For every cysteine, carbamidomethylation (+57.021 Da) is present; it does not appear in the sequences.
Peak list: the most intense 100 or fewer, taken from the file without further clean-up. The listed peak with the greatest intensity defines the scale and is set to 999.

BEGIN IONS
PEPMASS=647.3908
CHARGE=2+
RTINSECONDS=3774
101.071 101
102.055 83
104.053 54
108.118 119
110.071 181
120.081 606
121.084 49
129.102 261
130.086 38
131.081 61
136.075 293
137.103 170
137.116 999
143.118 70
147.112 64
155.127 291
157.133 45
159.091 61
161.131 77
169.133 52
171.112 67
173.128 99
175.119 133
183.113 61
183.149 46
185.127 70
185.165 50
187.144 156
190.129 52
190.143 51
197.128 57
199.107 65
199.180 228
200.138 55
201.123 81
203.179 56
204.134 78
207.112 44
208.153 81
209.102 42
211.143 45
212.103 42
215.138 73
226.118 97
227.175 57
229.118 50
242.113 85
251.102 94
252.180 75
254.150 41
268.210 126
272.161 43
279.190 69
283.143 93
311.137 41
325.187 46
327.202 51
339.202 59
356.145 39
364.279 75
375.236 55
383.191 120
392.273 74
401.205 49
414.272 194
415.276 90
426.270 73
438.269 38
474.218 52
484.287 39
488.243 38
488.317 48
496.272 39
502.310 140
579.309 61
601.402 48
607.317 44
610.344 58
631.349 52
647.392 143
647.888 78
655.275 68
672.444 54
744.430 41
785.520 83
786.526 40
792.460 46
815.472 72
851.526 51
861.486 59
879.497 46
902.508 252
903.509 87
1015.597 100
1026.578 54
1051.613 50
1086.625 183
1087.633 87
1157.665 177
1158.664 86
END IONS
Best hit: K[Label:13C(6)15N(2)]AALSALESFLK[Label:13C(6)15N(2)] - secure
Modified residues: a heavy SILAC label on K1 and a heavy SILAC label on K12
Molecular formula: C47[13C]12H100N10[15N]4O17
Calculated monoisotopic mass: 1292.7675 Da
Intensity explained: 45%
Bonds covered: 11 of 11
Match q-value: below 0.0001
Taxon: Homo sapiens
Order not shown by the fragments: none
Peak assignments: [(102.055, "immonium E"), (120.081, "immonium F"), (121.084, "immonium F+i"), (137.116, "y1-H2O"), (155.127, "y1"), (190.143, "b2-H2O"), (208.153, "b2"), (254.150, "ALS-H2O internal"), (268.210, "y2"), (272.161, "ALS internal"), (279.190, "b3"), (364.279, "a4"), (392.273, "b4"), (401.205, "SALE internal"), (502.310, "y4"), (631.349, "y5"), (647.392, "precursor²⁺"), (647.888, "precursor²⁺+i"), (744.430, "y6"), (792.460, "b8"), (815.472, "y7"), (861.486, "b9-H2O"), (879.497, "b9"), (902.508, "y8"), (903.509, "y8+i"), (1015.597, "y9"), (1026.578, "b10"), (1086.625, "y10"), (1087.633, "y10+i"), (1157.665, "y11"), (1158.664, "y11+i")]

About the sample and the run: The sample derives from Homo sapiens. The sample: strain: HEK293T; material: nuclear extract pull-down; extract: mononucleosome pull-down, in-gel digest; bait: H2AK119ub1 mononucleosome and unmodified H2A mononucleosome mixed. The proteins underwent trypsin digestion. Setup: Q Exactive, HCD.